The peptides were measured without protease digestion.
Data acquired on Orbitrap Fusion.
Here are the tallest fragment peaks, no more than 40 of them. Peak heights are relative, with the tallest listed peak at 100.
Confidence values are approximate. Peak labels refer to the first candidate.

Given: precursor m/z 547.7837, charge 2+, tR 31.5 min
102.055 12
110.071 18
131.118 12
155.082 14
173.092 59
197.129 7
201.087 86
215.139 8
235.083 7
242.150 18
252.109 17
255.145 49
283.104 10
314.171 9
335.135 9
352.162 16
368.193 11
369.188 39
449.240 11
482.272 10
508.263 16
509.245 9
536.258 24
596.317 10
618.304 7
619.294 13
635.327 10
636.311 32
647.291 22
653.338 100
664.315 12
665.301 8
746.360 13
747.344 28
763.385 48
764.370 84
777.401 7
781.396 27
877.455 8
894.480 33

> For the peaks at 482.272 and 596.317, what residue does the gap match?
The interval measures 114.045 and matches asparagine (N), residue mass 114.043.

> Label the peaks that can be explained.
- 255.145: y2 +HV
- 369.188: y3 +N
- 482.272: y4 +I
- 596.317: y5 +N
- 653.338: y6 +G
- 781.396: y7 +Q
- 894.480: y8 +I
- 201.087: b2 +AE
- 314.171: b3 +I
- 352.162: y3-NH3
- 636.311: y6-NH3
- 764.370: y7-NH3
- 877.455: y8-NH3
- 173.092: a2
- 242.150: int(IQ)
- 252.109: int(NH)
- 102.055: imm. E
- 110.071: imm. H

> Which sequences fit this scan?
AEIQGNINHV - almost certain

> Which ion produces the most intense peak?
The ion y6 gives the peak at m/z 653.338; it corresponds to the last 6 residues (GNINHV), charge 1+.

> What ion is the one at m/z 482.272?
The peak at m/z 482.272 is assigned to y4, which represents the last 4 residues (INHV), charge 1+.

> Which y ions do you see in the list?
y2, y3, y4, y5, y6, y7 and y8.

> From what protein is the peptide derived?
Ras GTPase-activating-like protein IQGAP3 (IQGAP3, Q86VI3), residues 282 to 291.